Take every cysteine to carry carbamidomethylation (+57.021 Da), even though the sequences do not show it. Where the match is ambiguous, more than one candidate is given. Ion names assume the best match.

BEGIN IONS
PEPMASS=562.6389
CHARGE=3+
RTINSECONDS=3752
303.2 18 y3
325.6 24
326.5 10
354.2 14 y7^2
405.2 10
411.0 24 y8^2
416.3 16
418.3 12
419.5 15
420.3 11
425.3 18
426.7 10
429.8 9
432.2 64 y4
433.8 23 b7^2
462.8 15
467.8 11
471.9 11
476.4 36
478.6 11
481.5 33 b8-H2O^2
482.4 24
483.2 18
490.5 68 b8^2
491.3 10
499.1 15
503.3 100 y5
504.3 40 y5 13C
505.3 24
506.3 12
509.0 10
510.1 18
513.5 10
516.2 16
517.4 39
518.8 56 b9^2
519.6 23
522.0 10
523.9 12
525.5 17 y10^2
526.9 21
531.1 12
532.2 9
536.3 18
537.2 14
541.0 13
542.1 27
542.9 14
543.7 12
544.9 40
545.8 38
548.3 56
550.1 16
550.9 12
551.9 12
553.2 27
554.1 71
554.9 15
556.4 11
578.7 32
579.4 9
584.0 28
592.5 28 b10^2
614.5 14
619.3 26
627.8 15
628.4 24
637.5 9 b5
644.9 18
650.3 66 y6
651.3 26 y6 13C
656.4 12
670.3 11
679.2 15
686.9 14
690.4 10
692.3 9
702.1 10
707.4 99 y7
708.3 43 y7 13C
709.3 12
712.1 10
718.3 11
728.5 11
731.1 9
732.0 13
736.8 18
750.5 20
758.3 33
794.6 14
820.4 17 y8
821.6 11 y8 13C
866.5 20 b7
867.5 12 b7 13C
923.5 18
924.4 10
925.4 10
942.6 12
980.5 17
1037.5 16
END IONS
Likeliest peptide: LSHWLTQLGFAEAGR (99%)
Modifications: none | Formula: C77H116N22O21 | Calculated monoisotopic mass: 1684.8685 Da | Mass error: +15.6 ppm | Matched intensity: 36% | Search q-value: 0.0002 | Precursor neutral mass: 1684.895 Da | Order not fixed by the main ion series: L1-L5, T6-Q7, A13-R15

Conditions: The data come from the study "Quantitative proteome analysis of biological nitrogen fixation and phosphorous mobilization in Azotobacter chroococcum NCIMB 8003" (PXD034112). The sample: organism: Azotobacter chroococcum; strain: NCIMB 8003; material: cells. The protease here was trypsin. Acquisition: CID on Orbitrap Fusion. Expect fragment mass errors of up to 0.5 m/z.